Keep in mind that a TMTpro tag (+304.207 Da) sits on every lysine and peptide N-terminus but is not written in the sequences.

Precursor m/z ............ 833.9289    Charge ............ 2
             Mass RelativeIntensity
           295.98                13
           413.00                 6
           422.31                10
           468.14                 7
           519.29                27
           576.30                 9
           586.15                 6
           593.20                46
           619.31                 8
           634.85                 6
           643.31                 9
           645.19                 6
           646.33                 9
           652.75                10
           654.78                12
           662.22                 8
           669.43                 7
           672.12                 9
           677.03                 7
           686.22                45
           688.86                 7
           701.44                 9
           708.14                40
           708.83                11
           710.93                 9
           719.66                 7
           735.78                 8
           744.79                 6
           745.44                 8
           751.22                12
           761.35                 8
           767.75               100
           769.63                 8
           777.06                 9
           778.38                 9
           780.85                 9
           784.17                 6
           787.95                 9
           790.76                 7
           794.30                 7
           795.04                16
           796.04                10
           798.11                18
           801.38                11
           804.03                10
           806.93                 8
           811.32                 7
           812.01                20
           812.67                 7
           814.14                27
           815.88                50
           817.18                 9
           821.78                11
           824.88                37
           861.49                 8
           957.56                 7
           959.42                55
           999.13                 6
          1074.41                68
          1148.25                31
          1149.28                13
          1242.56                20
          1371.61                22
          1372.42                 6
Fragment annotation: 295.98 is y2, 593.20 is y5, 708.14 is y6, 1148.25 is y10, 519.29 is b2, 745.44 is b4, 959.42 is b6, 1074.41 is b7, 1242.56 is b9, 1371.61 is b10, 824.88 is parent-H2O++, 1149.28 is y10 13C, 1372.42 is b10 13C
Proposed peptide: TLPETLDPAEYN
ID confidence: 0.99
Molecular formula: C68[13C]7H116N14[15N]2O26; From protein: NADH dehydrogenase [ubiquinone] 1 beta subcomplex subunit 4 (NDUFB4, O95168); Location: 13-24; Species: Homo sapiens; Order not fixed by the main ion series: T1-L2, P3-E4, T5-L6, P8-A9, Y11-N12

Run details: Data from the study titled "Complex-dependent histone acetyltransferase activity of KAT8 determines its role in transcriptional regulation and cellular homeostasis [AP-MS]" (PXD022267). Organism of origin: Homo sapiens. The sample was digested using trypsin. Mass spectrometer Orbitrap Fusion Lumos, fragmentation CID. Fragment tolerance: 0.5 m/z.